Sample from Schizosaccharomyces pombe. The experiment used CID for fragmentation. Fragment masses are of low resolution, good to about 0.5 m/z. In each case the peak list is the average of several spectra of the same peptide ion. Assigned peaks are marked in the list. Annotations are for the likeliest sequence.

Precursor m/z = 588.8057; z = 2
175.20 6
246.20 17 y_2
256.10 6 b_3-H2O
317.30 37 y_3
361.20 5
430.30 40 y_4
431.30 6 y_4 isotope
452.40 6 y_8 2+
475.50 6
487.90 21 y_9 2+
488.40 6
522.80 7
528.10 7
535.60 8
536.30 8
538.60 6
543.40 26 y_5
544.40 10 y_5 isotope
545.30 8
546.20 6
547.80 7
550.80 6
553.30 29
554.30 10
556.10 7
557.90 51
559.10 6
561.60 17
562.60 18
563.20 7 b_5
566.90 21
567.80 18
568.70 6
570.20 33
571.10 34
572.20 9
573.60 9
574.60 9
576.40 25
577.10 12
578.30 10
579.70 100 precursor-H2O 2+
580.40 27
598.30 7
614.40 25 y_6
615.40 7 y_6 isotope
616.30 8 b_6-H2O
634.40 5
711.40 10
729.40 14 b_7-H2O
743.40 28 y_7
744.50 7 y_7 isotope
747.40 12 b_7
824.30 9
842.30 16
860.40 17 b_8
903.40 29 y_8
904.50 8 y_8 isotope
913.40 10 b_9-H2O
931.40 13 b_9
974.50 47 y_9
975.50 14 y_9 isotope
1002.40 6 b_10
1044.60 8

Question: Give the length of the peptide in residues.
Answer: The peptide has 11 residues.

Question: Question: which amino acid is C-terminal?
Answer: It is arginine (R).

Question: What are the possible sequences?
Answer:
1. TTAC(+57.02)EALLAAR (99%)

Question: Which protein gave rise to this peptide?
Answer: Probable nucleolar GTP-binding protein 1 (nog1, O94659), residues 334 to 344.

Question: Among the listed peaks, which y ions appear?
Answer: y2, y3, y4, y5, y6, y7, y8 and y9.